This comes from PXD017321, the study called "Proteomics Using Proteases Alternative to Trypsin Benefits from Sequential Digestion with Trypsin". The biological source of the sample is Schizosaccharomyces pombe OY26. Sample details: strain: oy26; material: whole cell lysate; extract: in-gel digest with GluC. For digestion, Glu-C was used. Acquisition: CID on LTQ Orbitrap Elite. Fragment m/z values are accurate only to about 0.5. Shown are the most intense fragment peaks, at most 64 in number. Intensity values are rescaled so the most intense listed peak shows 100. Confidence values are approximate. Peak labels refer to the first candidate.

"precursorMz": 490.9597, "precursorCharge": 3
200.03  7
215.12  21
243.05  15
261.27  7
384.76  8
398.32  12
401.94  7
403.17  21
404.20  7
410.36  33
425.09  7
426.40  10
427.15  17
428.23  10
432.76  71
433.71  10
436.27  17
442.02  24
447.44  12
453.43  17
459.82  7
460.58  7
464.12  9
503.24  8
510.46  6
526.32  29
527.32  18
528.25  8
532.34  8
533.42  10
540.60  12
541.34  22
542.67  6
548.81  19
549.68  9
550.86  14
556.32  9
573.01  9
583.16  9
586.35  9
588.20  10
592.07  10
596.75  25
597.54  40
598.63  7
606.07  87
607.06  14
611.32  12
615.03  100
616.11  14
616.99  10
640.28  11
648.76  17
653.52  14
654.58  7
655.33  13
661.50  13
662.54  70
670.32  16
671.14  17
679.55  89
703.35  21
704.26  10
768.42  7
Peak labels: 261.27 [y2+] | 503.24 [y4+] | 703.35 [y6+] | 550.86 [y9++] | 615.03 [y10++] | 410.36 [y10+++] | 679.55 [y11++] | 640.28 [b5+] | 768.42 [b6+] | 384.76 [b6++] | 548.81 [b9++] | 606.07 [b10++] | 662.54 [b11++] | 215.12 [a2+] | 243.05 [b2+ or y2-H2O+] | 704.26 [y6+ 13C]
Proposed sequence: IEQRLKSIKNIE
Probability: 0.99
Modified residues: none
Precursor mass error: +0.5 ppm
Backbone bonds with an ion: 9 of 11
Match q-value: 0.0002
From protein: ATP synthase subunit gamma, mitochondrial (atp3, O74754)
Location: 37-48
Taxon: Schizosaccharomyces pombe
Observed mass: 1469.857 Da
Residues the ladder does not order: R4-L5, S7-I8